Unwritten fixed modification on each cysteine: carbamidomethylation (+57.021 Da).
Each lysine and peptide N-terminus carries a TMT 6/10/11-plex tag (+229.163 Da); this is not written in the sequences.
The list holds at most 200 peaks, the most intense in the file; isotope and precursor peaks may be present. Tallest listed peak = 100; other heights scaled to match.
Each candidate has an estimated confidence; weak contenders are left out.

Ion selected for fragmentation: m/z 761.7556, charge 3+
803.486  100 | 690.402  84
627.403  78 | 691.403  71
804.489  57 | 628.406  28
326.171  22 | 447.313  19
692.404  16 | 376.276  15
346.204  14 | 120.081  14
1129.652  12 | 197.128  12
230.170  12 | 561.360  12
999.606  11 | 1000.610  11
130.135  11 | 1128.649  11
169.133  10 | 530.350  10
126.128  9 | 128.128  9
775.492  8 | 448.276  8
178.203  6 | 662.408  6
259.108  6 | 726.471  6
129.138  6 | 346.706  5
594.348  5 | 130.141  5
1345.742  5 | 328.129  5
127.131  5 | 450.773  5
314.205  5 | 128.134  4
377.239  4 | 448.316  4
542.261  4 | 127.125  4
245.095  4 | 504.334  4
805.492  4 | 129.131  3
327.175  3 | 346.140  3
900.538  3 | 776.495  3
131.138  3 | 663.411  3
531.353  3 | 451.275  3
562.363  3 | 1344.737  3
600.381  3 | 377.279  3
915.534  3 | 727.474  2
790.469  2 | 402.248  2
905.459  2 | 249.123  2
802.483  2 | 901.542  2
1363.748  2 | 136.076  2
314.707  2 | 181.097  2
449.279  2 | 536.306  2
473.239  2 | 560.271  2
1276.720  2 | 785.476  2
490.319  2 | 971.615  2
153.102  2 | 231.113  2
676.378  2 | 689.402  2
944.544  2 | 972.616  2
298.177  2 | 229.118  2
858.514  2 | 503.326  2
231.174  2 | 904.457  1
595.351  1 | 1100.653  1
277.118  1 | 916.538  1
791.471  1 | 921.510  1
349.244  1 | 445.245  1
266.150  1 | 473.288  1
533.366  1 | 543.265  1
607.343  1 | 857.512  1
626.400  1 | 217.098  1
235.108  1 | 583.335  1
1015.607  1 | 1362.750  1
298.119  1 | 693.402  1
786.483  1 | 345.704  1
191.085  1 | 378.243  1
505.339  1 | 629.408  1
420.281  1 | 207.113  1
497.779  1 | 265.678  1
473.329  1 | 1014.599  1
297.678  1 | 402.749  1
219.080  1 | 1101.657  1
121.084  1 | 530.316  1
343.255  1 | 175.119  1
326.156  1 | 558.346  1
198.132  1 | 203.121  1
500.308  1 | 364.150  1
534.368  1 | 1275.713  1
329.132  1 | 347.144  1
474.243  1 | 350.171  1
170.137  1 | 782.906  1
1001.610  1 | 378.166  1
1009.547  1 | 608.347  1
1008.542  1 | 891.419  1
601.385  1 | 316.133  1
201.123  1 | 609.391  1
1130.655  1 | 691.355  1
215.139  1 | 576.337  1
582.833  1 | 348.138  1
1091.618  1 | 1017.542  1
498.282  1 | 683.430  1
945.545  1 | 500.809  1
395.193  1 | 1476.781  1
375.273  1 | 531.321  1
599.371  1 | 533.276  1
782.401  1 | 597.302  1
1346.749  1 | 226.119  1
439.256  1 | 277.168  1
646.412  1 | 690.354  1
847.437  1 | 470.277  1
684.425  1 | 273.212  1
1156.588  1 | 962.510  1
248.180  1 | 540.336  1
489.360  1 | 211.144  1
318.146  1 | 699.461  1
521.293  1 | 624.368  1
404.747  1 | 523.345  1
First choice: FALEIPVEFSMVPM(+15.99)AK
Estimated confidence: 99%
Modified residues: oxidation on M14 | Chemical formula: C101[13C]8H173N19[15N]2O27S2 | Explained intensity: 87% | Observed mass: 2282.245 Da
Peak identities: 120.081 [F immonium] | 121.084 [F immonium isotope] | 126.128 [reporter] | 127.125 [reporter] | 127.131 [reporter] | 128.128 [reporter] | 128.134 [reporter] | 129.131 [reporter] | 129.138 [reporter] | 130.135 [reporter] | 130.141 [reporter] | 131.138 [reporter] | 169.133 [PV-CO internal] | 170.137 [PV-CO internal isotope] | 191.085 [SM-CO internal] | 197.128 [PV internal] | 198.132 [PV internal isotope] | 201.123 [VE-CO internal] | 207.113 [FS-CO internal] | 211.144 [IP internal] | 217.098 [FS-H2O internal] | 219.080 [SM internal] | 229.118 [VE internal] | 230.170 [intact tag] | 231.174 [intact tag isotope] | 235.108 [FS internal] | 245.095 [PM(+15.99) internal] | 249.123 [EF-CO internal] | 259.108 [EF-H2O internal] | 265.678 [y3-CH4SO^2+] | 277.118 [EF internal] | 297.678 [y3^2+] | 314.205 [y4-CH4SO^2+] | 314.707 [y4-CH4SO^2+ isotope] | 316.133 [PM(+15.99)A internal] | 318.146 [SMV internal] | 326.171 [PVE internal] | 327.175 [PVE internal isotope] | 346.140 [EFS-H2O internal] | 346.204 [y4^2+] | 346.706 [y4^2+ isotope] | 347.144 [EFS-H2O internal isotope] | 349.244 [a1] | 364.150 [EFS internal] | 376.276 [y1] | 377.239 [b1] | 377.279 [y1 isotope] | 378.243 [b1 isotope] | 420.281 [a2] | 439.256 [EIPV internal] | 447.313 [y2] | 448.276 [b2] | 448.316 [y2 isotope] | 449.279 [b2 isotope] | 473.239 [PVEF internal] | 474.243 [PVEF internal isotope] | 530.350 [y3-CH4SO] | 531.353 [y3-CH4SO isotope] | 533.366 [a3] | 534.368 [a3 isotope] | 560.271 [PVEFS internal] | 561.360 [b3] | 562.363 [b3 isotope] | 576.337 [y3-H2O] | 594.348 [y3] | 595.351 [y3 isotope] | 627.403 [y4-CH4SO] | 628.406 [y4-CH4SO isotope] | 629.408 [y4-CH4SO 2nd isotope] | 662.408 [a4] | 663.411 [a4 isotope] | 690.402 [b4] | 691.403 [b4 isotope] | 692.404 [b4 2nd isotope] | 693.402 [b4 3rd isotope] | 726.471 [y5-CH4SO] | 727.474 [y5-CH4SO isotope] | 775.492 [a5] | 776.495 [a5 isotope] | 785.476 [b5-H2O] | 786.483 [b5-H2O isotope] | 790.469 [y5] | 791.471 [y5 isotope] | 803.486 [b5] | 804.489 [b5 isotope] | 805.492 [b5 2nd isotope] | 857.512 [y6-CH4SO] | 900.538 [b6] | 901.542 [b6 isotope] | 921.510 [y6] | 944.544 [y7-CH4SO] | 945.545 [y7-CH4SO isotope] | 971.615 [a7] | 972.616 [a7 isotope] | 999.606 [b7] | 1000.610 [b7 isotope] | 1001.610 [b7 2nd isotope] | 1008.542 [y7] | 1009.547 [y7 isotope] | 1091.618 [y8-CH4SO] | 1100.653 [a8] | 1101.657 [a8 isotope] | 1128.649 [b8] | 1129.652 [b8 isotope] | 1130.655 [b8 2nd isotope] | 1275.713 [b9] | 1344.737 [b10-H2O] | 1362.750 [b10]

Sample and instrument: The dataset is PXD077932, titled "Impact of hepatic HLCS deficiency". This one is from Mus musculus. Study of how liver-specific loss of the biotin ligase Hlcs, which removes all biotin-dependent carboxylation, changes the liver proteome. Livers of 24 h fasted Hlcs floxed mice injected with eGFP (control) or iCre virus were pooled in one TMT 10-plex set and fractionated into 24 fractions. Sample details: run type: fraction series; material: liver; genotype: Hlcs floxed; time: 24 h fasted; tmt mix: eGFP-injected control and iCre-injected Hlcs liver knockout; fraction: 11. Digestion: trypsin. Acquisition details: instrument Orbitrap Fusion Lumos, fragmentation HCD.